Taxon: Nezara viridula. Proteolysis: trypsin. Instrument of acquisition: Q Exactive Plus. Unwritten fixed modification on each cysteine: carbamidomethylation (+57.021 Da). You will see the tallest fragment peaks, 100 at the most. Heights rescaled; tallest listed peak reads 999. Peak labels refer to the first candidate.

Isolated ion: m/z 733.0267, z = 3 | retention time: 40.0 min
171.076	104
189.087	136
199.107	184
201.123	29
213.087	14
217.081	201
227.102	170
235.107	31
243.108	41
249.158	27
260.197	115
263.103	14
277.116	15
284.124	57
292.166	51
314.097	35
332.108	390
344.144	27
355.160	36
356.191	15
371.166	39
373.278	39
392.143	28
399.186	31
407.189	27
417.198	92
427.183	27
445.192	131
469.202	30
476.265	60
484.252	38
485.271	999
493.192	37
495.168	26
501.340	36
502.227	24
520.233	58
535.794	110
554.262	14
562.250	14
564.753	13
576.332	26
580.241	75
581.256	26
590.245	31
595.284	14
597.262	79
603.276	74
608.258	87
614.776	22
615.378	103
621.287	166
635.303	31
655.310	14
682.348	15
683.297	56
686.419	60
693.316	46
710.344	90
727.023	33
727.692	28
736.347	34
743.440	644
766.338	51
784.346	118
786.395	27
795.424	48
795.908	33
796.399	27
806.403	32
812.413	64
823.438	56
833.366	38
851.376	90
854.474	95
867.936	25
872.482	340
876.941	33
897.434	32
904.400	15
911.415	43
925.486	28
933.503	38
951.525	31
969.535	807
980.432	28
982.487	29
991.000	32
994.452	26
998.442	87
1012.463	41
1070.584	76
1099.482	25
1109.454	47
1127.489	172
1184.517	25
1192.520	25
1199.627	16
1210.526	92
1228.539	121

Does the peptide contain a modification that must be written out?
No modification to report.

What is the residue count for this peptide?
Number of residues: 19.

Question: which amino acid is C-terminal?
Lysine, written K.

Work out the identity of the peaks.
260.20	y2 +LK
373.28	y3 +I
501.34	y4 +Q
615.38	y5 +N
686.42	y6 +A
743.44	y7 +G
872.48	y8 +E
969.54	y9 +P
485.27	y9^2
1070.58	y10 +T
535.79	y10^2
1199.63	y11 +E
876.94	y15^2
991.00	y17^2 +DL
217.08	b2 +TD
332.11	b3 +D
445.19	b4 +L
608.26	b5 +Y
736.35	b6 +K
851.38	b7 +D
998.44	b8 +F
1127.49	b9 +E
1228.54	b10 +T
614.78	b10^2
854.47	y8-H2O
951.53	y9-H2O
476.27	y9-H2O^2
786.40	y14-H2O^2
867.94	y15-H2O^2
982.49	y17-NH3^2
314.10	b3-H2O
427.18	b4-H2O
590.25	b5-H2O
833.37	b7-H2O
980.43	b8-H2O
1210.53	b10-H2O
189.09	a2
417.20	a4
727.02	p-H2O^3
199.11	internal TP
227.10	internal PE
235.11	internal DF-CO
243.11	internal NQ
263.10	internal DF
277.12	internal FE
284.12	internal PEG
292.17	internal YK
344.14	internal DDL
355.16	internal PEGA
356.19	internal NQI
371.17	internal GANQ
392.14	internal DFE
407.19	internal YKD
469.20	internal PEGAN
493.19	internal DFET
554.26	internal YKDF
597.26	internal PEGANQ

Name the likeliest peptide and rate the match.
TDDLYKDFETPEGANQILK
Match probability: 99%